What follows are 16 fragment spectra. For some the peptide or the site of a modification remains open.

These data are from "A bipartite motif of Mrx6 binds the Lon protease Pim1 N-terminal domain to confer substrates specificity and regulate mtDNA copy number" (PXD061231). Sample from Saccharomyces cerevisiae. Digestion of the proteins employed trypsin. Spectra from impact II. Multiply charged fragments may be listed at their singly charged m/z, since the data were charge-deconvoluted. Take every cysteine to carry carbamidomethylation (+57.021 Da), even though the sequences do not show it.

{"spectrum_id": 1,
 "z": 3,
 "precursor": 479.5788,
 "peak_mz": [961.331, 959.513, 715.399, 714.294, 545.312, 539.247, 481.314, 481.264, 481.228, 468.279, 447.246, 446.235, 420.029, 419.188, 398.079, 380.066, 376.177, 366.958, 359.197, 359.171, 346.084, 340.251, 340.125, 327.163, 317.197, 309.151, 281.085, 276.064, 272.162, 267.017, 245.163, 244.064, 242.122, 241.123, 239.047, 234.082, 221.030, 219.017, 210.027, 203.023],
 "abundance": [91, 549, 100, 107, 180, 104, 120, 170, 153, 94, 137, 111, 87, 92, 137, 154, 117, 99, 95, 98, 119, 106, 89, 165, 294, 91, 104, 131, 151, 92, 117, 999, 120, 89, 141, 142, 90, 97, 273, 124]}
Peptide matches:
1. CDYVALGLVEAAR 90%
Molecular formula: C62H101N17O20S; Explained intensity: 13%
Interpreted peaks: 317.197 y3 | 545.312 y5 | 276.064 b2 | 446.235 y4 | 715.399 y7

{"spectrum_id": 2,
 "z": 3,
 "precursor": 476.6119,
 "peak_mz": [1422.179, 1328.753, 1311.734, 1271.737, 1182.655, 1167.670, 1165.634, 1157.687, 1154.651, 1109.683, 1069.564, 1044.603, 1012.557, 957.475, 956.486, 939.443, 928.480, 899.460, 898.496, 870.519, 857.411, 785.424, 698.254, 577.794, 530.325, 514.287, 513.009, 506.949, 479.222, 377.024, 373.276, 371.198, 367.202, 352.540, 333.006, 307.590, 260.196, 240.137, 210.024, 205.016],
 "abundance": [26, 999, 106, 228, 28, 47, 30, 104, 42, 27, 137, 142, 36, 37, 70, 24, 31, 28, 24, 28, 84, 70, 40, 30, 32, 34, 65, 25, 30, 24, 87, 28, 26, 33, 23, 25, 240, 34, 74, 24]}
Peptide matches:
1. VGNIAREESVILK 99%
Molecular formula: C62H110N18O20; Explained intensity: 65%
Interpreted peaks: 1328.753 y12 | 260.196 y2 | 1271.737 y11 | 1044.603 y9 | 1311.734 y12-NH3 | 1157.687 y10 | 373.276 y3 | 956.486 b9 | 514.287 y9-NH3 2+ | 928.480 a9 | 367.202 b4-NH3 | 939.443 b9-NH3

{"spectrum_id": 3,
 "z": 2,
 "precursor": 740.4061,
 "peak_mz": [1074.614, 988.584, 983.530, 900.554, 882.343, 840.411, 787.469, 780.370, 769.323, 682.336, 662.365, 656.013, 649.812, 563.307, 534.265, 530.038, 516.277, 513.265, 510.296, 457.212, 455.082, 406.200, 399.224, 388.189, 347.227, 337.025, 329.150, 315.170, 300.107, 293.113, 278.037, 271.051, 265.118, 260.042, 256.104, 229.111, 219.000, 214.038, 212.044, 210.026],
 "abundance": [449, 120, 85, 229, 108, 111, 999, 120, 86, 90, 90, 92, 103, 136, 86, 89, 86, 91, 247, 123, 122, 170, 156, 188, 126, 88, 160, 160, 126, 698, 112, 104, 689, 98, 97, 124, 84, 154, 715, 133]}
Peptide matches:
1. EYLSSLPTLTLSR 90%
Molecular formula: C66H110N16O22; Explained intensity: 46%
Interpreted peaks: 787.469 y7 | 293.113 b2 | 265.118 a2 | 1074.614 y10 | 900.554 y8 | 388.189 b3-H2O | 406.200 b3 | 399.224 int. SLPT

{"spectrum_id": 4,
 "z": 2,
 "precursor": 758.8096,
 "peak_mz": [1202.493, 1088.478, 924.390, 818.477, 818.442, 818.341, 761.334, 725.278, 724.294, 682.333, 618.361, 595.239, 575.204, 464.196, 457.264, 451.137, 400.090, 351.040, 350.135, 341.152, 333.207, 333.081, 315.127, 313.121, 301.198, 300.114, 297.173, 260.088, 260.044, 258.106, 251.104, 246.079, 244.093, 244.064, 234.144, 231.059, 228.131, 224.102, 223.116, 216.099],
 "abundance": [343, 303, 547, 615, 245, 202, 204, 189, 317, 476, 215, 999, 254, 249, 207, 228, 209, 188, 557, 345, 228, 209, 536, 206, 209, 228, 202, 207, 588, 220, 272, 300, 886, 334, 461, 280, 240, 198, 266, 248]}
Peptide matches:
1. GDAADYSLEMDDSK 99%
Molecular formula: C61H93N15O28S; Explained intensity: 43%
Interpreted peaks: 595.239 y5 | 244.093 b3 | 350.135 int. ADY | 924.390 y8 | 315.127 b4 | 234.144 y2 | 1202.493 y10 | 724.294 y6 | 575.204 b6-H2O | 464.196 y4 | 216.099 a3 | 258.106 int. DAA

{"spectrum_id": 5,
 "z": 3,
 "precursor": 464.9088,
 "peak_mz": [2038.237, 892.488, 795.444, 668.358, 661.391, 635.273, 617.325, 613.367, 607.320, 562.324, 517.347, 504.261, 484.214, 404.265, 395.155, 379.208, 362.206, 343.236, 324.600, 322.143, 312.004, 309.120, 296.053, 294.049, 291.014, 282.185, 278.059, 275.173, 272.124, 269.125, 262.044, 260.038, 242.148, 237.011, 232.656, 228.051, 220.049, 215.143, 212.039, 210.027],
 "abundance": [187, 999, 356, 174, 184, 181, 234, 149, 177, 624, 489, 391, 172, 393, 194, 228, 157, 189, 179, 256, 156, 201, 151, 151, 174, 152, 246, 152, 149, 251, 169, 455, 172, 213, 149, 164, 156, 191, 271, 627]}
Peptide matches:
1. QTGVDPDYITRK 90%
Molecular formula: C60H97N17O21; Explained intensity: 30%
Interpreted peaks: 892.488 y7 | 517.347 y4 | 404.265 y3 | 504.261 y8 2+ | 795.444 y6 | 269.125 b3-H2O | 272.124 int. GVD

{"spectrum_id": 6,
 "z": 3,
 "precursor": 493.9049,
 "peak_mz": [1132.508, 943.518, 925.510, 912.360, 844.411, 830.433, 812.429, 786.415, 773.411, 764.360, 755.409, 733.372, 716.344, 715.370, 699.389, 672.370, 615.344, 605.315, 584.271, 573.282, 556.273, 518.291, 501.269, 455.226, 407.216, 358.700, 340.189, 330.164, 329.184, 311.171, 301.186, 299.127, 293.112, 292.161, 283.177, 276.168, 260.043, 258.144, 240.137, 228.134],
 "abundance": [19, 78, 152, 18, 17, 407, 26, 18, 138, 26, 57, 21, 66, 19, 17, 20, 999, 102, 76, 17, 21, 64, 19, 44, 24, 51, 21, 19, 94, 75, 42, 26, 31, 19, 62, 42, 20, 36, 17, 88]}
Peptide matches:
1. KYYEYQSELEK 90%
Molecular formula: C68H98N14O23; Explained intensity: 15%
Interpreted peaks: 605.315 y5 | 584.271 b4 | 716.344 y6-NH3 | 518.291 y4 | 455.226 b3 | 258.144 y2-H2O | 556.273 a4 | 733.372 y6 | 715.370 y6-H2O | 292.161 b2

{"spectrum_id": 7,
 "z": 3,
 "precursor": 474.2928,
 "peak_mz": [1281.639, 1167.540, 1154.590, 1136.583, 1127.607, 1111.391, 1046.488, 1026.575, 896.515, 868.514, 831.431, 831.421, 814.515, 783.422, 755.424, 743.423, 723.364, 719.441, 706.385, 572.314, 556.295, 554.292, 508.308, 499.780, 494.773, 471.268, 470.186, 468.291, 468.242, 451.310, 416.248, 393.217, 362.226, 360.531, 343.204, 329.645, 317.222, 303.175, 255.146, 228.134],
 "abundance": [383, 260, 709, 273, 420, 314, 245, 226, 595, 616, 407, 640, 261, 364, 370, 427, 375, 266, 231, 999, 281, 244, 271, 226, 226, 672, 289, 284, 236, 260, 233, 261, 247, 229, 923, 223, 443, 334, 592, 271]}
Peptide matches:
1. QLVKPIGLTQAPR 90%
Molecular formula: C64H113N19O17; Explained intensity: 26%
Interpreted peaks: 572.314 y5 | 343.204 y3 | 471.268 y4 | 255.146 y2-NH3 | 468.291 parent-H2O 3+ | 719.441 b7-NH3 | 451.310 b4-H2O

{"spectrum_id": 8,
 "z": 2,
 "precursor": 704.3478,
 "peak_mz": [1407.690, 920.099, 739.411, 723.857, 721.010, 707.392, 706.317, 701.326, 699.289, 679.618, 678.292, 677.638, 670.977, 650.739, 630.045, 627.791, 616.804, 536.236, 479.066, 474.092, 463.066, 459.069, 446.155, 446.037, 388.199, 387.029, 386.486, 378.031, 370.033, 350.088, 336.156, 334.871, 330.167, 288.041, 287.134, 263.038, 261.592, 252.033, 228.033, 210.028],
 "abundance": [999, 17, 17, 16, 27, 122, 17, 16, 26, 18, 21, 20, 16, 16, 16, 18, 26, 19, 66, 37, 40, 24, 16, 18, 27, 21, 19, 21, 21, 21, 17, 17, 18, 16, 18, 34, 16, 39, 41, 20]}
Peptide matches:
1. TGQLGDVMKESSR 60%
Interpreted peaks: 1407.690 parent | 616.804 y11-NH3 2+ | 287.134 b3

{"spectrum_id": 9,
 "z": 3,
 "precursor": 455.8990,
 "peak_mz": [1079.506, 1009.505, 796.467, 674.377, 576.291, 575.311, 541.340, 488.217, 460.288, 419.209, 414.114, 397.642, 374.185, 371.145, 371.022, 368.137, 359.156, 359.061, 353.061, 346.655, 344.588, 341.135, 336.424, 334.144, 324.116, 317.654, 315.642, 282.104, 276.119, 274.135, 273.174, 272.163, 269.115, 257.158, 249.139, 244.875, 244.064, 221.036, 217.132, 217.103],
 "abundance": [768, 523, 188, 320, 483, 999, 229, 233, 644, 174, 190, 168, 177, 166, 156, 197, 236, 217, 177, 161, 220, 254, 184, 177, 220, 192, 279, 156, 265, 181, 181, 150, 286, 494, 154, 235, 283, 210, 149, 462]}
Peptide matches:
1. EQTFWVDSVVR 90%
Molecular formula: C62H92N16O19; Explained intensity: 26%
Interpreted peaks: 575.311 y5 | 460.288 y4 | 257.158 y2-NH3 | 674.377 y6 | 359.156 b3 | 488.217 b4-H2O

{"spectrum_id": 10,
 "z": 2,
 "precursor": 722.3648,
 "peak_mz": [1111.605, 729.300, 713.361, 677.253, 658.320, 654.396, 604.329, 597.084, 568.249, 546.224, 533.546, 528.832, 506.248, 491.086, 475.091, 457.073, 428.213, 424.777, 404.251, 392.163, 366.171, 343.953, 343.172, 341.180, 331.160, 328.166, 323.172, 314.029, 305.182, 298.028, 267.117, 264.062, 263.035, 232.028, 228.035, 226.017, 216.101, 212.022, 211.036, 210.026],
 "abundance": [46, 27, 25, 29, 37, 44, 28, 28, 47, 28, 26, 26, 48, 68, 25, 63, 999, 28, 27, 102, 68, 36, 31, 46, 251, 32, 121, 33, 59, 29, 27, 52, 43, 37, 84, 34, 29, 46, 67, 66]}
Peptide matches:
1. SMNTNELIHVSAK 90%
Molecular formula: C60H102N18O21S; Explained intensity: 9%
Interpreted peaks: 305.182 y3 | 1111.605 y10 | 654.396 y6 | 677.253 b6 | 604.329 y11-H2O 2+ | 404.251 y4 | 713.361 parent-H2O 2+

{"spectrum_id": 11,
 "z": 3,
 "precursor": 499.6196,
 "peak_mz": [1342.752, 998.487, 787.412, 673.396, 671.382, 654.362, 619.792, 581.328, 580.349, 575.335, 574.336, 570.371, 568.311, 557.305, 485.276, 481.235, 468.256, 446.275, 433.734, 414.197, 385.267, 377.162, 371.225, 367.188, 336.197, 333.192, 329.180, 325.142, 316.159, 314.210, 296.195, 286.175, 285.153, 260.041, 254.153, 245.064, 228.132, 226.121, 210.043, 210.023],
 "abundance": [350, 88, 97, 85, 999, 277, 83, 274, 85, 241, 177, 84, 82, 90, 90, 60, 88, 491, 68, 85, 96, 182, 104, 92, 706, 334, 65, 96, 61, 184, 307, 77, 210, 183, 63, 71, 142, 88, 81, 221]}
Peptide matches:
1. LSLVANIDPQLGTR 90%
Molecular formula: C65H113N19O21; Explained intensity: 56%
Interpreted peaks: 671.382 y6 | 336.197 y6 2+ | 446.275 y4 | 333.192 y3 | 296.195 b3-H2O | 654.362 y6-NH3 | 581.328 b6-NH3 | 314.210 b3 | 574.336 y5 | 557.305 y5-NH3 | 226.121 int. PQ | 580.349 b6-H2O | 316.159 y3-NH3

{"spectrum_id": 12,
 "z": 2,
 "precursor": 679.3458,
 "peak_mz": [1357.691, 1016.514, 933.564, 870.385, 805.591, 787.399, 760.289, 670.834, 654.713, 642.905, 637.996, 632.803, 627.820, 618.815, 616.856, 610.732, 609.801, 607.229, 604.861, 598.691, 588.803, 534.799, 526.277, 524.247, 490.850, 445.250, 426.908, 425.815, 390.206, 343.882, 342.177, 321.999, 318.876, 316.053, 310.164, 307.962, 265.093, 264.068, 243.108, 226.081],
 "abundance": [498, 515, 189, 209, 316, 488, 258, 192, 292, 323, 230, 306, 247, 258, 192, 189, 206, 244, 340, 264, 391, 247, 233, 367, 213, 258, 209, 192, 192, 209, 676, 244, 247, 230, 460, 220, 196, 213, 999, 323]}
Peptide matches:
1. NQVQTENVAQAR 90%
Molecular formula: C54H92N20O21; Explained intensity: 29%
Interpreted peaks: 243.108 b2 | 342.177 b3 | 1016.514 y9 | 787.399 y7 | 226.081 b2-NH3 | 445.250 y4 | 670.834 parent-NH3 2+

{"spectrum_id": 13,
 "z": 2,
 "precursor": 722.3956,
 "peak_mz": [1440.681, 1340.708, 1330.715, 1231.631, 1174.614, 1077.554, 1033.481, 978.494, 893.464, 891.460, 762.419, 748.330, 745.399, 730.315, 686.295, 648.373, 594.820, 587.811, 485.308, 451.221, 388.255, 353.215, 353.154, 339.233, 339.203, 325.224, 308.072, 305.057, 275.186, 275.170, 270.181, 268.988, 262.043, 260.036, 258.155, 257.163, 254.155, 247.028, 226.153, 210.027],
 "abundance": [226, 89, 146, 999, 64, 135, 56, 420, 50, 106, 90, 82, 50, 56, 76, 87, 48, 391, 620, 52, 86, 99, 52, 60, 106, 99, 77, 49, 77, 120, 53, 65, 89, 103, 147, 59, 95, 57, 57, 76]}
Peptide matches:
1. LVGPVSENYPLQK 99%
Molecular formula: C66H106N16O20; Explained intensity: 65%
Interpreted peaks: 1231.631 y11 | 485.308 y4 | 978.494 y8 | 587.811 y10 2+ | 1330.715 y12 | 1077.554 y9 | 275.170 y2 | 339.203 int. PLQ | 891.460 y7 | 762.419 y6 | 648.373 y5 | 388.255 y3 | 1174.614 y10 | 257.163 y2-H2O | 270.181 b3 | 745.399 y6-NH3

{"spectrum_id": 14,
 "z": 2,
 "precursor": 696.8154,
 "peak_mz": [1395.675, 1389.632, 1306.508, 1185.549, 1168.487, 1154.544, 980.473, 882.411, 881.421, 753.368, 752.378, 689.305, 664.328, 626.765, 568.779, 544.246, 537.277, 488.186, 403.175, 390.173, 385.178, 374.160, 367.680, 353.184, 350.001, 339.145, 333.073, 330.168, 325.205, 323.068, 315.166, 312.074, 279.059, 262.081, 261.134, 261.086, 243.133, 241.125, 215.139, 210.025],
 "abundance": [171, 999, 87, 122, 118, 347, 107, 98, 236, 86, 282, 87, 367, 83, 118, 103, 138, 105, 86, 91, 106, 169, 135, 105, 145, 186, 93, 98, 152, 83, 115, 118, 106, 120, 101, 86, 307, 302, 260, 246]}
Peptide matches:
1. (+42.01)-MNNNNVTEATSR 60%
Interpreted peaks: 664.328 y6

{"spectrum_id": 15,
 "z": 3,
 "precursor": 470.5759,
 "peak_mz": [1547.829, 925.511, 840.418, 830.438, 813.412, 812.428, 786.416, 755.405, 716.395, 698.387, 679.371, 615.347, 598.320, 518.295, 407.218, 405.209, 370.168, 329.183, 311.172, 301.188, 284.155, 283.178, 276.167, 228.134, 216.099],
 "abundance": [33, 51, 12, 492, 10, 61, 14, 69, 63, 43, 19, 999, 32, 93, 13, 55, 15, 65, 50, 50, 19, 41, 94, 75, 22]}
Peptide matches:
1. DDVNRPVIPNDR 60%
Interpreted peaks: -

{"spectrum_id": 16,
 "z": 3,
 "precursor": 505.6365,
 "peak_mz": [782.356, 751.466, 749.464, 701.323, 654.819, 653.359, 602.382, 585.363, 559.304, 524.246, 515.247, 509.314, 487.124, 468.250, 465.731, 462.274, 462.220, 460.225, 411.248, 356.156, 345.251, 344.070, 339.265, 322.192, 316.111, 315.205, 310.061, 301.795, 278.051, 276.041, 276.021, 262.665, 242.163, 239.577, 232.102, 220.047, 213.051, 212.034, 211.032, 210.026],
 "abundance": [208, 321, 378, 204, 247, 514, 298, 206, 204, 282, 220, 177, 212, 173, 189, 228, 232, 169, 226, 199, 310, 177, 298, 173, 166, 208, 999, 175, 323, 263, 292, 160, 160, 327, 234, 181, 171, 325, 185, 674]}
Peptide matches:
1. KNAIPEIFQTLLK 90%
Molecular formula: C71H119N17O19; Explained intensity: 15%
Interpreted peaks: 653.359 b6 | 749.464 y6 | 602.382 y5 | 585.363 y5-NH3 | 262.665 b5 2+